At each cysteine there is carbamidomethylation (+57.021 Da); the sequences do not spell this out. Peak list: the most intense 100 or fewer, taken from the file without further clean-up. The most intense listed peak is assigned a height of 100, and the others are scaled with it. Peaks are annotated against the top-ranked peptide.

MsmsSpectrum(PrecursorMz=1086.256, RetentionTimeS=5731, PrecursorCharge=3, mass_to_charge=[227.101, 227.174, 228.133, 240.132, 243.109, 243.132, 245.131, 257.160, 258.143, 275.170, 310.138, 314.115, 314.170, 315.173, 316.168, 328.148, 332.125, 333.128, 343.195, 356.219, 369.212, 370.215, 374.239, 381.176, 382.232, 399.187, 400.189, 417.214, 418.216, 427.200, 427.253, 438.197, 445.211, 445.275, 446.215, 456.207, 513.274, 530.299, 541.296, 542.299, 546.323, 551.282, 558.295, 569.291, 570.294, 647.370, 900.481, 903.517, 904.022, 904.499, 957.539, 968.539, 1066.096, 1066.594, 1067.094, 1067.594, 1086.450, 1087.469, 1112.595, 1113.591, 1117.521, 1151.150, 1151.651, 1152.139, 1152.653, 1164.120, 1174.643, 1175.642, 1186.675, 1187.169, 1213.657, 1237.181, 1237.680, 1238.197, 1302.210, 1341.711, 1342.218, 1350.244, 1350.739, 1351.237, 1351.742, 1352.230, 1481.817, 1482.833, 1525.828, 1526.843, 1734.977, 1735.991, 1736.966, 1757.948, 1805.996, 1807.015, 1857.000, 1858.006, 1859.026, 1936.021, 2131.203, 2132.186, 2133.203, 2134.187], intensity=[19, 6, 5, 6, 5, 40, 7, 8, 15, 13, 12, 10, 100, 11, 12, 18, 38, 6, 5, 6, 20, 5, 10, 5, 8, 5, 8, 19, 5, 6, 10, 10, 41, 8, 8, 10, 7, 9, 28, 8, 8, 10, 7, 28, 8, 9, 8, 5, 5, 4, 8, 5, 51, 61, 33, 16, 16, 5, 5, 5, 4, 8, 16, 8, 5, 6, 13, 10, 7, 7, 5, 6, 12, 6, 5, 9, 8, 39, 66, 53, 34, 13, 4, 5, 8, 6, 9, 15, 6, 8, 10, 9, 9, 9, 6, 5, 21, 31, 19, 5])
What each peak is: internal-PE = 227.101, internal-VQ = 228.133, b2 = 243.132, internal-ML = 245.131, y2-18 = 257.160, y2-17 = 258.143, y2 = 275.170, internal-PET-18 = 310.138, internal-EAM-18 = 314.115, b3 = 314.170, b3+i = 315.173, internal-AML = 316.168, internal-PET = 328.148, internal-EAM = 332.125, internal-EAM+i = 333.128, internal-TAGL = 343.195, y3 = 374.239, internal-PETA = 399.187, a4 = 417.214, a4+i = 418.216, b4-18 = 427.200, b4 = 445.211, y4 = 445.275, b4+i = 446.215, internal-PETAG = 456.207, y10-18(2+) = 530.299, y5 = 546.323, b5 = 558.295, internal-PETAGL = 569.291, internal-PETAGL+i = 570.294, y6 = 647.370, y17(2+) = 903.517, y17(2+)+i = 904.022, y20(2+) = 1066.096, y20(2+)+i = 1066.594, y20(2+)+2i = 1067.094, y20(2+)+3i = 1067.594, y22(2+) = 1151.150, y22(2+)+i = 1151.651, y11 = 1174.643, y11+i = 1175.642, y23(2+) = 1186.675, y23(2+)+i = 1187.169, y24(2+) = 1237.181, y24(2+)+i = 1237.680, y26-17(2+) = 1341.711, y26-17(2+)+i = 1342.218, y26(2+) = 1350.244, y26(2+)+i = 1350.739, y26(2+)+2i = 1351.237, y26(2+)+3i = 1351.742, y14 = 1481.817, y14+i = 1482.833, y16 = 1734.977, y16+i = 1735.991, b17-18 = 1757.948, y17 = 1805.996, y17+i = 1807.015, y20 = 2131.203
Proposed peptide: IEAMLPETAGLPVEAPRPPLPPFSVTTAVQK - 0.99
Monoisotopic mass: 3255.7577 Da; Species: Nitrospira moscoviensis; Neutral mass: 3255.746 Da; Residues whose order the peaks leave open: I1-E2, P6-E7, G10-L11, P12-E14, P16-R17, P18-L20, P21-V25, Q30-K31

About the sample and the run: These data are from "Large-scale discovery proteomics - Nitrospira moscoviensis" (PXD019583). In terms of species, the sample is from Nitrospira moscoviensis. Protease for the digest: trypsin. Measurements were performed with Q Exactive as the instrument.